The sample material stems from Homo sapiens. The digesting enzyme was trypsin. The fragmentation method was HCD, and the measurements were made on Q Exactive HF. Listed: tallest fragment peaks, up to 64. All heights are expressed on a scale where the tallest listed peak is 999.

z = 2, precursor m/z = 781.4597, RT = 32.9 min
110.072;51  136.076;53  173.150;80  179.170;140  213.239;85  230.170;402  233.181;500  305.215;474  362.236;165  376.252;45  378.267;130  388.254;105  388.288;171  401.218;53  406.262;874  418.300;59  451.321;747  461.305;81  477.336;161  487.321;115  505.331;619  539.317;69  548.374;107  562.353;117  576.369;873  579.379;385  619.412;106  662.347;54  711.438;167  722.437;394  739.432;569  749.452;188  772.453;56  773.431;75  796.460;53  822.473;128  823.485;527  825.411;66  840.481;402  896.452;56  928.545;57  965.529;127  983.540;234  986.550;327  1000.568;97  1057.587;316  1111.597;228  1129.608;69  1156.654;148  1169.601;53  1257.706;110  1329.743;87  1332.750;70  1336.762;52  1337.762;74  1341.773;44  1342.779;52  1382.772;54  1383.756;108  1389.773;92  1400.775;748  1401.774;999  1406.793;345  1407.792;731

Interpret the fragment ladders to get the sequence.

The uncharged mass of the precursor at m/z 781.4597 (2+) is 1560.905 Da.

Beginning at water plus a proton (19.018), read the y ions from the C-terminus:
y1 451.321: +432.303 = K(+304.21)
y2 579.379: +128.058 = Q
y3 722.437: +143.058 = E(+14.02)
y4 823.485: +101.048 = T
y5 986.550: +163.065 = Y
y6 1057.587: +71.037 = A
y7 1156.654: +99.067 = V
Subtracting the last y ion from MH+: 405.26 = T with the terminal +304.21

b series from the N-terminal end, starting value H+ (1.007):
b1 406.262: +405.255 = T with the terminal +304.21
b2 505.331: +99.069 = V
b3 576.369: +71.038 = A
b4 739.432: +163.063 = Y
b5 840.481: +101.049 = T
b6 983.540: +143.059 = E(+14.02)
b7 1111.597: +128.057 = Q
From: last b ion; to: whole peptide (MH+ - H2O); difference: 432.30 = K(+304.21)

The matching peptide is [+304.2071]-TVAYTE[+14.0157]QK[+304.2071]; 1560.901 Da is its calculated mass.

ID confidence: 0.90
Interpreted peaks: 451.321 [y1], 579.379 [y2], 722.437 [y3], 823.485 [y4], 986.550 [y5], 1057.587 [y6], 1156.654 [y7], 406.262 [b1], 505.331 [b2], 576.369 [b3], 739.432 [b4], 840.481 [b5], 983.540 [b6], 1111.597 [b7], 562.353 [y2-NH3], 487.321 [b2-H2O], 822.473 [b5-H2O], 965.529 [b6-H2O], 378.267 [a1], 477.336 [a2], 548.374 [a3], 711.438 [a4], 772.453 [precursor-H2O^2], 136.076 [immonium Y], 305.215 [tag ion]